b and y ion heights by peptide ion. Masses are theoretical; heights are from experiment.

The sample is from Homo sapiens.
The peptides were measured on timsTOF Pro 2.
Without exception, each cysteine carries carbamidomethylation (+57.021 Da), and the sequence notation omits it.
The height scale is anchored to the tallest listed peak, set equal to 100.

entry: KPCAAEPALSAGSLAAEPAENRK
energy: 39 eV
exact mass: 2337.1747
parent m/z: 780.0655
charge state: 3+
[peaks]
357.6983|35 y6(2+)
377.6812|52 b7(2+)
417.2568|33 y3
422.2196|29 y7(2+)
457.2228|27 b4
493.2567|35 y9(2+)
513.2579|37 b10(2+)
528.2599|43 b5
549.7988|49 y10(2+)
577.2872|46 b12(2+)
617.3365|17 y5
620.8032|28 b13(2+)
621.8255|41 y12(2+)
657.3025|49 b6
700.8600|38 y14(2+)
712.8638|50 b15(2+)
714.3893|100 y6
825.3923|70 b8
843.4319|16 y7
914.4690|40 y8
938.4764|61 b9
941.4869|35 y19(2+)
977.0054|34 y20(2+)
985.5062|40 y9
1025.5084|11 b10
1096.5419|24 b22(2+)
1096.5455|26 b11
1098.5902|11 y10
1153.5670|5 b12
1185.6222|21 y11
1240.5990|33 b13
1242.6437|30 y12
1313.6808|27 y13
1400.7129|22 y14
1424.7202|24 b15
1495.7573|21 b16

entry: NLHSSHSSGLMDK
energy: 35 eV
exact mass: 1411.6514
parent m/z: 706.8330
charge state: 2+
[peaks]
262.1397|38 y2
365.1932|100 b3
393.1802|79 y3
452.2252|25 b4
506.2643|12 y4
539.2573|44 b5
563.2858|22 y5
650.3178|69 y6
676.3162|43 b6
737.3498|7 y7
763.3482|21 b7
850.3802|16 b8
874.4088|24 y8
907.4017|26 b9
961.4407|42 y9
1020.4857|43 b10
1048.4728|31 y10
1151.5262|35 b11
1185.5317|10 y11
1266.5531|5 b12

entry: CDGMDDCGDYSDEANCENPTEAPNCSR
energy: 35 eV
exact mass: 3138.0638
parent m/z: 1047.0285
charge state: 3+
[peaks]
262.1510|15 y2
333.0863|19 b3
422.1816|24 y3
464.1268|9 b4
467.7060|14 y8(2+)
516.2324|59 y9(2+)
536.2245|8 y4
573.2538|23 y10(2+)
579.1537|13 b5
633.2773|93 y5
637.7751|18 y11(2+)
694.1807|18 b6
704.3145|100 y6
717.7905|21 y12(2+)
774.8120|28 y13(2+)
810.3305|18 y14(2+)
833.3571|31 y7
854.2114|29 b7
911.2328|11 b8
932.3652|24 y16(2+)
934.4047|14 y8
975.8813|13 y17(2+)
1026.2598|22 b9
1031.4575|47 y9
1057.4130|19 y18(2+)
1114.9264|13 y19(2+)
1145.5004|12 y10
1189.3231|15 b10
1274.5430|11 y11
1276.3551|5 b11
1280.9659|20 y22(2+)
1338.4794|13 y23(2+)
1391.3821|12 b12
1434.5736|12 y12
1520.4247|14 b13
1591.4618|14 b14

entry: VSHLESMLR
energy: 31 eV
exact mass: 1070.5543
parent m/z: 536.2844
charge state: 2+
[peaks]
288.2030|9 y2
324.1666|34 b3
419.2435|8 y3
437.2507|15 b4
506.2755|45 y4
566.2933|10 b5
635.3181|53 y5
653.3253|13 b6
748.4022|100 y6
784.3658|2 b7
885.4611|7 y7
972.4931|14 y8

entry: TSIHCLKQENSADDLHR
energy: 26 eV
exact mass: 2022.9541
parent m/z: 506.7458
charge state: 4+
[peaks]
270.6481|28 y4(2+)
312.1779|42 y2
328.1616|40 y5(2+)
425.2619|27 y3
484.7527|37 b8(2+)
540.2889|44 y4
599.2606|28 b5
606.2955|5 b10(2+)
649.8115|75 b11(2+)
655.3158|69 y5
656.8157|54 y11(2+)
712.3447|18 b6
713.3577|72 y12(2+)
726.3529|36 y6
742.8436|100 b13(2+)
800.3570|62 b14(2+)
813.3849|48 y7
861.9025|62 y14(2+)
927.4279|9 y8